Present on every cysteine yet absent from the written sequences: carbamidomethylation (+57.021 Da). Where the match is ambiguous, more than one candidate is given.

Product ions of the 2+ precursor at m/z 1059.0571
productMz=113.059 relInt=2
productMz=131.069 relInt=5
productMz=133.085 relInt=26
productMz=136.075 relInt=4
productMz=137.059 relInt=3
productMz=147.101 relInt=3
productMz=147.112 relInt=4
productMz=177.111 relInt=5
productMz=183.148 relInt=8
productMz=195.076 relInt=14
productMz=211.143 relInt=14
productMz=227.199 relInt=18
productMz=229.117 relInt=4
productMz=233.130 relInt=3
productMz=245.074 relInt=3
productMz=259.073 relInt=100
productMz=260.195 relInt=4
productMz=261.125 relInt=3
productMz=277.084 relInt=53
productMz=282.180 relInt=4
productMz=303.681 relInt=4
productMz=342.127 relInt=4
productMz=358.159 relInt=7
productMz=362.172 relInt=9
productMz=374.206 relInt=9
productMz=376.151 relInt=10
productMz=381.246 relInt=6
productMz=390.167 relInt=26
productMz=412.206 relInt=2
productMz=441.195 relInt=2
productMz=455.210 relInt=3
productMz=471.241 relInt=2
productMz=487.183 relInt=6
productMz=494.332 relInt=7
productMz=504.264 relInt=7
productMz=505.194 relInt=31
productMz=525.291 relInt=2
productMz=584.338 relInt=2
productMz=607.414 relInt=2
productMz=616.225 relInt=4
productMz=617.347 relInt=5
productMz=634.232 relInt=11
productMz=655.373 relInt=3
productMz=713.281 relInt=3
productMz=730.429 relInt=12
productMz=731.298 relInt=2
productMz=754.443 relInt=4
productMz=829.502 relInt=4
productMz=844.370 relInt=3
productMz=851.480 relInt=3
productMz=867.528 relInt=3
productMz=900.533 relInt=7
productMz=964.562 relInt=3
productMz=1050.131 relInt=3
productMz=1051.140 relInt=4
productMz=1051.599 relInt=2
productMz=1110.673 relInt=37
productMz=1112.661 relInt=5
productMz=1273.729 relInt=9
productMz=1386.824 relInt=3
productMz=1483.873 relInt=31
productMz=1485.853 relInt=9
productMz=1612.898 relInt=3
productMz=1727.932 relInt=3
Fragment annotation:
- y1, 147.11
- y2, 260.20
- y4, 504.26
- y5, 617.35
- y6, 730.43
- y7, 829.50
- y8, 900.53
- y10, 1110.67
- y11, 1273.73
- y12, 1386.82
- y13, 1483.87
- y14, 1612.90
- y15, 1727.93
- b2, 277.08
- b3, 390.17
- b4, 505.19
- b5, 634.23
- b6, 731.30
- b7, 844.37
- b2-H2O, 259.07
- b4-CH4SO, 441.20
- b4-H2O, 487.18
- b5-H2O, 616.23
- b6-H2O, 713.28
- a3, 362.17
- internal PL-CO, 183.15
- internal PL, 211.14
- internal ID, 229.12
- internal M[+15.9949]I-CO, 233.13
- internal DE, 245.07
- internal M[+15.9949]I, 261.13
- internal PIA, 282.18
- internal DEP, 342.13
- internal IDE, 358.16
- internal PLY, 374.21
- internal M[+15.9949]ID, 376.15
- internal PIAV, 381.25
- internal IDEP, 455.21
- internal LIDE, 471.24
- internal PIAVL, 494.33
- internal PLYPI, 584.34
- internal PIAVLI, 607.41
- internal PLYPIA, 655.37
- immonium Y, 136.08
Sequence: [+42.0106]-SM[+15.9949]IDEPLYPIAVLIDELK
Est. probability: 99%
Next best: nothing close
Modifications: acetylation on the N-terminus and oxidation on M2
Elemental formula: C97H157N19O31S
Monoisotopic mass: 2116.1014 Da
Mass error: -0.8 ppm
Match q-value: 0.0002
Order taken from the database: S1-M2, P9-I10, D15-E16

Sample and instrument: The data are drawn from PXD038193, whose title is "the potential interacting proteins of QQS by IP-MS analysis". The biological material was derived from Arabidopsis thaliana. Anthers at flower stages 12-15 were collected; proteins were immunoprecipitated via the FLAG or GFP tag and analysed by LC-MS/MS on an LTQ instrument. Enzymatic digestion was performed using trypsin. Precursors were fragmented using HCD; instrument: LTQ.